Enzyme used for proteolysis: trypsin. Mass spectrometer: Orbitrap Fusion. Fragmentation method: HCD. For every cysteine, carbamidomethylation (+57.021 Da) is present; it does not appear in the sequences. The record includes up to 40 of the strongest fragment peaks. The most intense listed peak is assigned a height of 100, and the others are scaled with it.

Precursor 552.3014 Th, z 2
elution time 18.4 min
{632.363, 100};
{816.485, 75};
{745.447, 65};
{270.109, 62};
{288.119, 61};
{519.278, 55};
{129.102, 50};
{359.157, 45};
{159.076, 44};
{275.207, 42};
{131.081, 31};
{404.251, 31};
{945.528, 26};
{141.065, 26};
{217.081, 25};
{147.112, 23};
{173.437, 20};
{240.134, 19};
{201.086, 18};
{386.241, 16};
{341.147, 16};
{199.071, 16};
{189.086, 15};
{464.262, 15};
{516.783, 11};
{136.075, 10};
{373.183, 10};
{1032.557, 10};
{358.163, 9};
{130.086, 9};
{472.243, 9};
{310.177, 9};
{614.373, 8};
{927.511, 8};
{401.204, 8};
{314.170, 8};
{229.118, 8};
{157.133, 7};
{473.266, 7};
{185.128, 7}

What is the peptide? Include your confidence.
ASEAIIDEKK, 0.99

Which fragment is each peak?
y1-H2O: 129.102
y1-NH3: 130.086
a2: 131.081
b2-H2O: 141.065
y1: 147.112
AI-CO internal: 157.133
b2: 159.076
AI internal: 185.128
SE-CO internal: 189.086
SE-H2O internal: 199.071
EA internal: 201.086
SE internal: 217.081
ID internal: 229.118
b3-H2O: 270.109
y2: 275.207
b3: 288.119
EAI internal: 314.170
b4-H2O: 341.147
IDE internal: 358.163
b4: 359.157
y3-H2O: 386.241
SEAI internal: 401.204
y3: 404.251
y8-H2O^2+: 464.262
b5: 472.243
y8^2+: 473.266
y9^2+: 516.783
y4: 519.278
y5: 632.363
y6: 745.447
y7: 816.485
y8-H2O: 927.511
y8: 945.528
y9: 1032.557